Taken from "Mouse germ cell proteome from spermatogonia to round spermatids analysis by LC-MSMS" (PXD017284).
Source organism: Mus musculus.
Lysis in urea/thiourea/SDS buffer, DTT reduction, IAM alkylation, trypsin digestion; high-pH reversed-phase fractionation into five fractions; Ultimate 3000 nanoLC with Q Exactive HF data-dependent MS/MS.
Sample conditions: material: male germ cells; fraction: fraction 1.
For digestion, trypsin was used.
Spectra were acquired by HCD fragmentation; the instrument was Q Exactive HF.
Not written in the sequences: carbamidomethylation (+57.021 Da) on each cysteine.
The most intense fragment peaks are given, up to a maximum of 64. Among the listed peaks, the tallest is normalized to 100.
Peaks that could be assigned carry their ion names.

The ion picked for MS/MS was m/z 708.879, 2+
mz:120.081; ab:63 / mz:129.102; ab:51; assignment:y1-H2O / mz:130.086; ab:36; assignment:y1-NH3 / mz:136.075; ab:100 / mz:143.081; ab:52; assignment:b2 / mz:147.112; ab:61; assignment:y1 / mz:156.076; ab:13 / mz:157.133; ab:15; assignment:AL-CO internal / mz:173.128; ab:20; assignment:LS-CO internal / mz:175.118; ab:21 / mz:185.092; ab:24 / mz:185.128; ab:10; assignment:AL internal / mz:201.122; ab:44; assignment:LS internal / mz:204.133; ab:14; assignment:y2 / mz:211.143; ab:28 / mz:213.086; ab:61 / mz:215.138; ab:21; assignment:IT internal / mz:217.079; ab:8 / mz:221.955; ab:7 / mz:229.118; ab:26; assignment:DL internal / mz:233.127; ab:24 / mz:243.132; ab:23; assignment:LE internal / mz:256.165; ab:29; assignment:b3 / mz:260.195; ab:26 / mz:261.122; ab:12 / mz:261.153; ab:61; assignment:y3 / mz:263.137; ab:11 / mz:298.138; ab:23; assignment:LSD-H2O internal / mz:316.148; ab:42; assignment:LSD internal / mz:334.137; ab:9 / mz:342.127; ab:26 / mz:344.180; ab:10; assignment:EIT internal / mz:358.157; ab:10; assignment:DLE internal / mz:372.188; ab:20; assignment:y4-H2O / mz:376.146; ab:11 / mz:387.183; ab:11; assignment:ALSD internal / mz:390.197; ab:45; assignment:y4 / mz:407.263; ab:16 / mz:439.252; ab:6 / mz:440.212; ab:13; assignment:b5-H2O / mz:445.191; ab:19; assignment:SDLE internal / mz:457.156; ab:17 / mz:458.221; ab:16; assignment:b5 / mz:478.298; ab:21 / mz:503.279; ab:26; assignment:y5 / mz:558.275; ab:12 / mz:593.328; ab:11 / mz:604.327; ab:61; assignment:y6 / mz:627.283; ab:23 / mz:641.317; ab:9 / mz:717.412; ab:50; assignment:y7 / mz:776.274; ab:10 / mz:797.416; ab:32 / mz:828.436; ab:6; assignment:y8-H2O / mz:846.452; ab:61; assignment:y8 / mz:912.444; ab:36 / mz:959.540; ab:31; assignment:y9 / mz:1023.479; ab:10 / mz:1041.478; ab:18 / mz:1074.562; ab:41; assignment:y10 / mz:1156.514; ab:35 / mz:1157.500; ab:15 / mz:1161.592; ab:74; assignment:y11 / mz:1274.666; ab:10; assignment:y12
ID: AALSDLEITLEGGK
Probability: 99%
Mods: none
Matched intensity: 59%
Protein: Fermitin family homolog 2 (Fermt2, Q8CIB5)
Organism: Mus musculus
Measured neutral mass: 1415.743 Da
Peptide ends: one end was not made by the enzyme